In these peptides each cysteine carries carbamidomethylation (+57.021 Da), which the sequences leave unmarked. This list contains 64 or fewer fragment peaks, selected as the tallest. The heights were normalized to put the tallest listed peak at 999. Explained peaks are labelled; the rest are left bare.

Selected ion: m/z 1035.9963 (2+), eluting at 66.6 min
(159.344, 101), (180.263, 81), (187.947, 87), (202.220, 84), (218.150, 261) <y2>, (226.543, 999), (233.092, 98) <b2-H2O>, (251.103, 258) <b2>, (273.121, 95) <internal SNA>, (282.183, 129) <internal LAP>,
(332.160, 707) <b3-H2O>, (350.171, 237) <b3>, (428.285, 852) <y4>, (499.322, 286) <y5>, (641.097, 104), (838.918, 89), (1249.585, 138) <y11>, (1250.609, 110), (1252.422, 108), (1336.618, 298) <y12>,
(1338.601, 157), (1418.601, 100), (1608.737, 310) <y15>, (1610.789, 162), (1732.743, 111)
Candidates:
1. YSVISNASCTTN[Deamidated]CLAPLAK (confidence 0.85)
Mods: deamidation on N12; Chemical formula: C87H143N23O31S2; Theoretical neutral mass: 2069.9762 Da; Error: +0.9 ppm; Bonds covered: 8 of 18; Source protein: Glyceraldehyde-3-phosphate dehydrogenase (FOMPIDRAFT_1024445, S8FB90); Position in protein: 143-161; Observed mass: 2069.978 Da; Order not fixed by the main ion series: Y1-S2, S5-A7, C9-L14, P16-L17, A18-K19

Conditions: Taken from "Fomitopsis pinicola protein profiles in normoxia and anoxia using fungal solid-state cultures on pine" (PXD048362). The sample comes from Fomitopsis pinicola. Proteins were subjected to digestion with trypsin. What were the spectra measured on? Orbitrap Exploris 480.